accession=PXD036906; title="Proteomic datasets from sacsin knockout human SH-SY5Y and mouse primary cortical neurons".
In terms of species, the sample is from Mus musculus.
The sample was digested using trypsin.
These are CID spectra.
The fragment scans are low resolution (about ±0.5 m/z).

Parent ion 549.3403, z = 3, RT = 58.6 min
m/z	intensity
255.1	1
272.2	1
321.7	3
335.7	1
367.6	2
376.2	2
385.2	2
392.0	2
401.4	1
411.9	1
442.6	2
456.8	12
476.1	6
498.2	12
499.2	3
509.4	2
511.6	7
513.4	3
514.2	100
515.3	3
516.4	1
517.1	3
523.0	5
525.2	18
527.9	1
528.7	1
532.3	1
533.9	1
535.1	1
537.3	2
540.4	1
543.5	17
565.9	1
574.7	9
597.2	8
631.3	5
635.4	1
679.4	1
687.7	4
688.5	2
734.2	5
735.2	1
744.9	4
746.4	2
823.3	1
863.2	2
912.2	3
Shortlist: {"(tmt)-RVNAIEHVIIPR": 0.99}
Modified residues: a TMT 6/10/11-plex tag on the N-terminus
Molecular formula: C71[13C]4H129N22[15N]O18
Mass error: +0.0 ppm
Bonds covered: 5 of 11
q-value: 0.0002
From protein: V-type proton ATPase subunit D (Atp6v1d, P57746)
Residues: 168-179
Protein's organism: Mus musculus
Peaks accounted for:
y4	498.2
y5	597.2
y6	734.2
b5++	392.0
b6	912.2
b6++	456.8
b7++	525.2
b8++	574.7
b10++	687.7
prec-H2O+++	543.5
y4 isotope	499.2
y6 isotope	735.2